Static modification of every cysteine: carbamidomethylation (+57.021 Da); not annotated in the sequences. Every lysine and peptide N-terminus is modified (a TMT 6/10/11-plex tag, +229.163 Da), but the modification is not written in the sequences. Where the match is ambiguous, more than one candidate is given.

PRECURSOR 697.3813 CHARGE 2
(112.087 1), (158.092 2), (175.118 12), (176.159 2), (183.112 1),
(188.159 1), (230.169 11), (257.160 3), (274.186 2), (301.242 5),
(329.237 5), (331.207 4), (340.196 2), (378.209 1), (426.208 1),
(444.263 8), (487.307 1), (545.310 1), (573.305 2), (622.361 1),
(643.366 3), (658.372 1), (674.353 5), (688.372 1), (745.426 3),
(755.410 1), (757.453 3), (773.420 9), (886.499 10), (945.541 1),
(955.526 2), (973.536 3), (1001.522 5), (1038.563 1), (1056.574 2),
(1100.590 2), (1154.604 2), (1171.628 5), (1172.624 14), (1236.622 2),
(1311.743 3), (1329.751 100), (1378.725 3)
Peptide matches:
- VDETVLSM(ox)VR: 99%
Modifications: oxidation on M8
Molecular formula: C56[13C]4H105N14[15N]O20S
Theoretical neutral mass: 1392.7486 Da
Explained intensity: 39%
Cleavages seen: 9 of 9
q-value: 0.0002
Protein: Lethal giant larvae homologue 2 domain-containing protein (NEMVEDRAFT_v1g85009, A7RKR7)
Protein positions: 701-710
Measured neutral mass: 1392.748 Da
Order taken from the database: none
Peak assignments: [(175.118, "y1"), (274.186, "y2"), (329.237, "b1"), (444.263, "b2"), (573.305, "b3"), (674.353, "b4"), (773.420, "b5"), (886.499, "b6"), (973.536, "b7"), (158.092, "y1-NH3"), (257.160, "y2-NH3"), (757.453, "y7-CH4SO"), (1001.522, "y9-CH4SO"), (755.410, "b5-H2O"), (955.526, "b7-H2O"), (1056.574, "b8-CH4SO"), (301.242, "a1"), (545.310, "a3"), (745.426, "a5"), (945.541, "a7"), (688.372, "p-H2O++"), (112.087, "immonium R-NH3"), (230.169, "whole tag")]

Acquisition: The sample comes from Nematostella vectensis. Conditions of this sample: material: decellularized mesoglea (extracellular matrix). Protein digestion was performed with trypsin. Spectra were acquired on Q Exactive.